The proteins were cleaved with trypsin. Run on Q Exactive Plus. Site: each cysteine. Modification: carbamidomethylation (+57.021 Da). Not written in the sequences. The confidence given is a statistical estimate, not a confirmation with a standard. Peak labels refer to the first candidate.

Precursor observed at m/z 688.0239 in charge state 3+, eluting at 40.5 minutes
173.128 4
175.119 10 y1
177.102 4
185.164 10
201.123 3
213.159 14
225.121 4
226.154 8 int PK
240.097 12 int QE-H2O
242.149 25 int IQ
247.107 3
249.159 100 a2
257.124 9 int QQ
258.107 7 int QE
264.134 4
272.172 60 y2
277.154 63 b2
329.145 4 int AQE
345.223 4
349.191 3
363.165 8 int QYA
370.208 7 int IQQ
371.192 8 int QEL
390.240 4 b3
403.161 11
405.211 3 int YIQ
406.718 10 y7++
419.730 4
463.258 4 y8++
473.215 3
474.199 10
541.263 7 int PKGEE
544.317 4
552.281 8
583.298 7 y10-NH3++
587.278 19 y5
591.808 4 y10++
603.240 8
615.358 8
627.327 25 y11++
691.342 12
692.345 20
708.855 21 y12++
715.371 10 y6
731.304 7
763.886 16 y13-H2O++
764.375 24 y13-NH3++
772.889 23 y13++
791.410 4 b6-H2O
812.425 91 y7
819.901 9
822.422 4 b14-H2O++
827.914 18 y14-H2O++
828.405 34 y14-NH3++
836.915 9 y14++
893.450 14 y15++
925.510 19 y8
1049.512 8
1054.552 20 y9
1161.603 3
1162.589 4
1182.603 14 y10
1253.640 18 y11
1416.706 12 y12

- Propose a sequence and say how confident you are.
  LYIQQYAQELPKGEEPR
Estimated confidence: 0.99
Next best: none in contention

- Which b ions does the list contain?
  b2 and b3.